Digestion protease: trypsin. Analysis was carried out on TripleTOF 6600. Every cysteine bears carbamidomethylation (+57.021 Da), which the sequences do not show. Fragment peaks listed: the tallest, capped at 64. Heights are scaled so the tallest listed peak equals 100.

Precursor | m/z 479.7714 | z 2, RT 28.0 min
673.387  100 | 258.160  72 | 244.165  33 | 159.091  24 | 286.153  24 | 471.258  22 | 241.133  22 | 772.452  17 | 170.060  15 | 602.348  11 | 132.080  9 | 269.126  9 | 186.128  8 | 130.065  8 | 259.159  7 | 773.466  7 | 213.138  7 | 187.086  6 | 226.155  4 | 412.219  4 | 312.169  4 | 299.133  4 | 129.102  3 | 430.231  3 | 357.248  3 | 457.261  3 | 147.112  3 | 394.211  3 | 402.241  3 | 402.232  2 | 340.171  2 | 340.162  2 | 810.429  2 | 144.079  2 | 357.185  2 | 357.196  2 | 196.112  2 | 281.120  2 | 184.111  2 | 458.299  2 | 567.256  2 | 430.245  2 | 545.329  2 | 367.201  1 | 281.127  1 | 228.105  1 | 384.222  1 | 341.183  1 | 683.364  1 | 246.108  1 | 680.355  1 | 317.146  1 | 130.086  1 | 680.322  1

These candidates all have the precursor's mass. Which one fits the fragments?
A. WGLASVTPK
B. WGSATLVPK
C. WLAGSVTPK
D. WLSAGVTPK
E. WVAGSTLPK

E; WVAGSTLPK. Number of matched b and y ions: 5 for A, 3 for B, 3 for C, 3 for D and 9 for E.

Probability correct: 99%
Ions assigned: [(129.102, "y_1-H2O"), (130.086, "y_1-NH3"), (147.112, "y_1"), (159.091, "Imm-W"), (226.155, "y_2-H2O"), (244.165, "y_2"), (246.108, "internal-GST"), (258.160, "a_2"), (259.159, "a_2 M+1"), (286.153, "b_2"), (317.146, "internal-AGST"), (357.248, "y_3"), (458.299, "y_4"), (471.258, "p-NH3++"), (545.329, "y_5"), (602.348, "y_6"), (673.387, "y_7"), (772.452, "y_8"), (773.466, "y_8 M+1")]